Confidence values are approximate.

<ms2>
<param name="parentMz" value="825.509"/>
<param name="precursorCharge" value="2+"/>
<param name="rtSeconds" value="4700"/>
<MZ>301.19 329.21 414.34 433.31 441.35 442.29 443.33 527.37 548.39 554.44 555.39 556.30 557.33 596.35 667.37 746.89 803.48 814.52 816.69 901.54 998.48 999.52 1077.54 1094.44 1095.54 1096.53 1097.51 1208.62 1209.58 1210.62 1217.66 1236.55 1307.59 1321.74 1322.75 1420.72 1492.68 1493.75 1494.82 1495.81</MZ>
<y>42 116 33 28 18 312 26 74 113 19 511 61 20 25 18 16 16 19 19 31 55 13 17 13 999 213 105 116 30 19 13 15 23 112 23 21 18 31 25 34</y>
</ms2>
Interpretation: (tmt)-VIIPPSFAYGK(tmt)
Probability: 0.99
PTMs: a TMT 6/10/11-plex tag on the N-terminus and a TMT 6/10/11-plex tag on K11 | Formula: C75[13C]8H130N14[15N]2O18 | Theoretical neutral mass: 1648.9958 Da | Bond coverage: 8 of 10 | From protein: Peptidyl-prolyl cis-trans isomerase FKBP7 (Fkbp7, O54998) | Residues: 107-117 | Neutral mass: 1649.003 Da
Matched peaks:
- 301.19: a1
- 329.21: b1
- 414.34: a2
- 433.31: y2
- 442.29: b2
- 443.33: b2 13C
- 527.37: a3
- 548.39: y8^2
- 555.39: b3
- 556.30: b3 13C
- 596.35: y3
- 667.37: y4
- 901.54: y6
- 998.48: y7
- 999.52: y7 13C
- 1077.54: y8-18
- 1095.54: y8
- 1096.53: y8 13C
- 1208.62: y9
- 1209.58: y9 13C
- 1217.66: b9
- 1321.74: y10
- 1322.75: y10 13C

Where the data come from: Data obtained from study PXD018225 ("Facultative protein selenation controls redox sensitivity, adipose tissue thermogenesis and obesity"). The biological source of the sample is Mus musculus. Tissue homogenized with TCEP and iodoacetamide or NEM alkylation, LysC/trypsin digestion, C18 SPE; nanoLC C18 180 min gradient, data-dependent MS/MS on Orbitrap (Fusion/Velos), some experiments with TMT SPS-MS3 quantitation. Digestion enzyme: trypsin. Instrument used: LTQ Orbitrap Velos. Fragmentation used: CID. Expect fragment mass errors of up to 0.5 m/z.